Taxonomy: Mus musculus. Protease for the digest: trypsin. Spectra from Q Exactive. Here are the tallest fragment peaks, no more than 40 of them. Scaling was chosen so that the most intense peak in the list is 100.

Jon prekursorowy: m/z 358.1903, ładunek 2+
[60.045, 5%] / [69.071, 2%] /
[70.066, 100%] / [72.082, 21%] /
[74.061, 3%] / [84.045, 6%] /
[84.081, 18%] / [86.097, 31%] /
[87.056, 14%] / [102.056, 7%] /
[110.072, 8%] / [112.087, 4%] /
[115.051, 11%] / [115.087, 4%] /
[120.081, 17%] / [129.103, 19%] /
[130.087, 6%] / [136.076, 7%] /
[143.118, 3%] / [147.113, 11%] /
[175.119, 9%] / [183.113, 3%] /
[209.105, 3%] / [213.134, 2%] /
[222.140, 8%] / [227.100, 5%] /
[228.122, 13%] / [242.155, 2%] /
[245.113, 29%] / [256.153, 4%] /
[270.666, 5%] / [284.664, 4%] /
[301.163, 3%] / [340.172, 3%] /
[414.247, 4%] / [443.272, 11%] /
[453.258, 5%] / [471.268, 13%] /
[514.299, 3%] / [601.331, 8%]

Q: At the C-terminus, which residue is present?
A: The residue is glutamate (E).

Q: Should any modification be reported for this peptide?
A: Negative.

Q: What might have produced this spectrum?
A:
- GGSRLPE [very likely]

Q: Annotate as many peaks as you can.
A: 60.045 is imm(S); 70.066 is imm(P); 84.045 is imm(E-H2O); 86.097 is imm(L/I); 87.056 is a(2)+; 102.056 is imm(E); 112.087 is imm(R-NH3); 115.051 is b(2)+; 227.100 is y(2)-H2O+; 245.113 is y(2)+; 284.664 is b(6)++; 301.163 is internal-GSR; 340.172 is b(4)-H2O+; 414.247 is internal-GSRL; 443.272 is a(5)+; 453.258 is b(5)-H2O+; 471.268 is b(5)+; 514.299 is y(4)+; 601.331 is y(5)+

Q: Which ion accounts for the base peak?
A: The m/z 70.066 peak is imm(P), meaning the immonium ion of proline.

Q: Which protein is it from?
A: Translocator protein (Tspo, P50637), residues 163 to 169.

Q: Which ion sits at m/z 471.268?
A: m/z 471.268 is b(5)+: the first 5 residues (GGSRL), charge 1+.

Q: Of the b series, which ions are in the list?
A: b2, b5 and b6.